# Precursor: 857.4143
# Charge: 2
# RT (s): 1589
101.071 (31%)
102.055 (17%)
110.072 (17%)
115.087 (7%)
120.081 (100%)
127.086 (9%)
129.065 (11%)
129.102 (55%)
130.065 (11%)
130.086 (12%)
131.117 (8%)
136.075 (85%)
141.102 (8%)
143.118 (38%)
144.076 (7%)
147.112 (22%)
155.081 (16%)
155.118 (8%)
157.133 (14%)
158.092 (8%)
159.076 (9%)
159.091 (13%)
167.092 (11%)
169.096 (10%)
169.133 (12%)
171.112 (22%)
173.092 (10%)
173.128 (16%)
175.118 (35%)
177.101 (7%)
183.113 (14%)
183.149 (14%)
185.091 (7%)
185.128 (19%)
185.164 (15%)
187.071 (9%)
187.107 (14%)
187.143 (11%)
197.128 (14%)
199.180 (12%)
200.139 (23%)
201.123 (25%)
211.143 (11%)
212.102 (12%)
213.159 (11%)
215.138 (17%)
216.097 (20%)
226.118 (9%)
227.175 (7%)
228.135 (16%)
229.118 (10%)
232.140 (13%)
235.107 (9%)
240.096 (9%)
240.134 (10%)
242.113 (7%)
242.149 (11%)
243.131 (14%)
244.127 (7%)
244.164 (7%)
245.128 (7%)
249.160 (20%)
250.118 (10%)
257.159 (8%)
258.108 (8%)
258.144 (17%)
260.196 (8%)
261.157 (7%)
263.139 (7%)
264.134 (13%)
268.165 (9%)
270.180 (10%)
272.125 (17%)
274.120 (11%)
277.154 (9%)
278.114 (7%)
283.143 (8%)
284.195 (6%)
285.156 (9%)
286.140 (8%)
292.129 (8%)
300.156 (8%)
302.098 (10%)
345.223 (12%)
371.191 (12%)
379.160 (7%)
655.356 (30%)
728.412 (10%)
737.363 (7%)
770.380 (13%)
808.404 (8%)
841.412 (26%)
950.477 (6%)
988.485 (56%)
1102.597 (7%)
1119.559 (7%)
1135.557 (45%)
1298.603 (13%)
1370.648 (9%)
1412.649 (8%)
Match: LSTNYFFADFYLGR (prob. 99%)
Intensity explained: 34%
Order taken from the database: L1-S2, F10-Y11
Labelled peaks: F immonium at 120.081, Y immonium at 136.075, y1-NH3 at 158.092, a2 at 173.128, y1 at 175.118, b2-H2O at 183.113, b2 at 201.123, y2 at 232.140, y3 at 345.223, internal TNY at 379.160, y5 at 655.356, y6 at 770.380, y7 at 841.412, y8 at 988.485, y9 at 1135.557, y10 at 1298.603, y11 at 1412.649

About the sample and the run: Peptides were produced with trypsin as the protease. The instrument was Q Exactive HF, and the fragmentation method was HCD.